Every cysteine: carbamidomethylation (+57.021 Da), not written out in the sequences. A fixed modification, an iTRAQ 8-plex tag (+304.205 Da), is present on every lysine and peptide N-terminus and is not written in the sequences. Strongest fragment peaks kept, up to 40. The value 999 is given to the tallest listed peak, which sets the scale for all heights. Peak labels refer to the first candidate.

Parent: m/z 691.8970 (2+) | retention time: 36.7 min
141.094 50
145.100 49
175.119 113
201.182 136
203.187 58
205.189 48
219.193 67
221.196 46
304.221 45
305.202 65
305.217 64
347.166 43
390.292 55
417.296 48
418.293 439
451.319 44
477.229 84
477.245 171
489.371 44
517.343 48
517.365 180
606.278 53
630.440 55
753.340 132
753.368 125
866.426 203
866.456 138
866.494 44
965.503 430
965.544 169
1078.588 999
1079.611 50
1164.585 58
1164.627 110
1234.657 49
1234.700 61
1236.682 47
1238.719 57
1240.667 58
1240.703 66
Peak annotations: b1 = 418.29, y9 = 965.50, y8 = 866.43, b2 = 517.37, y5 = 477.25, y7 = 753.34, y1 = 175.12, a1 = 390.29, b3 = 630.44, y6 = 606.28, a2 = 489.37
Peptide call: LVIFEGGTSR, very high, 99%
Calculated monoisotopic mass: 1381.7872 Da
Protein: HP domain-containing protein (AVIL, A0ABI7X9F4)
Residues: 493-502
Order not shown by the fragments: G6-S9

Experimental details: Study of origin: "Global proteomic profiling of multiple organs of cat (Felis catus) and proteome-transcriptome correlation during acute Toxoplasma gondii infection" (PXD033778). This sample is of Felis catus origin. Sample details: time: 7 days post-infection. The digestion used trypsin. These spectra were measured on TripleTOF 5600.